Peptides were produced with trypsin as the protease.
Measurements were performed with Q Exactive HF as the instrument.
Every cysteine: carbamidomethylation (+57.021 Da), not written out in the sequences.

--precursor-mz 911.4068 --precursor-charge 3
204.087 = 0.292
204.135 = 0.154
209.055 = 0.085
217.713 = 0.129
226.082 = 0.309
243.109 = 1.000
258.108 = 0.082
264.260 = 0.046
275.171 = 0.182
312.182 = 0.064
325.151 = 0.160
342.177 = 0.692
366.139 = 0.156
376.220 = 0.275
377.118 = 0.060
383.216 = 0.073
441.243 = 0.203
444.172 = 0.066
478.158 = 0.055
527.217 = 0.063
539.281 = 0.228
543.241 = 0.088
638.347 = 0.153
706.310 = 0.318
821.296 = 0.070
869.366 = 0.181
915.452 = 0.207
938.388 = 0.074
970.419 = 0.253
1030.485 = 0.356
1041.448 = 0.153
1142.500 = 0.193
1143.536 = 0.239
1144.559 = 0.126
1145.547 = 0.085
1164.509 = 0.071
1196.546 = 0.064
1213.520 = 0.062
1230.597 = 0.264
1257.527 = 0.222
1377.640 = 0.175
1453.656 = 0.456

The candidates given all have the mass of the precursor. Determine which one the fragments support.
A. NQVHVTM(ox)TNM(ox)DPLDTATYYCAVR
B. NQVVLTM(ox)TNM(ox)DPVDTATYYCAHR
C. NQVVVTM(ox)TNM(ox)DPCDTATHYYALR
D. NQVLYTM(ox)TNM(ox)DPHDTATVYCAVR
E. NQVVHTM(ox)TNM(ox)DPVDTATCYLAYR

B

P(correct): 99%
Fragment matches: 312.18 [y2]; 383.22 [y3]; 543.24 [y4]; 706.31 [y5]; 869.37 [y6]; 970.42 [y7]; 1041.45 [y8]; 1142.50 [y9]; 1257.53 [y10]; 1453.66 [y12]; 243.11 [b2]; 342.18 [b3]; 441.24 [b4]; 226.08 [b2-NH3]; 325.15 [b3-NH3]; 638.35 [b6-NH3]; 478.16 [TNM(ox)D internal]
Probably co-isolated: GEADAM(ox)SLDGGYVYTAGK/2 at m/z 910.91, with 204.14 [y2]; 258.11 [b3]; 275.17 [y3]; 376.22 [y4]; 444.17 [b5]; 539.28 [y5]; 915.45 [y9]; 1030.49 [y10]; 1230.60 [y12]; 1377.64 [y13]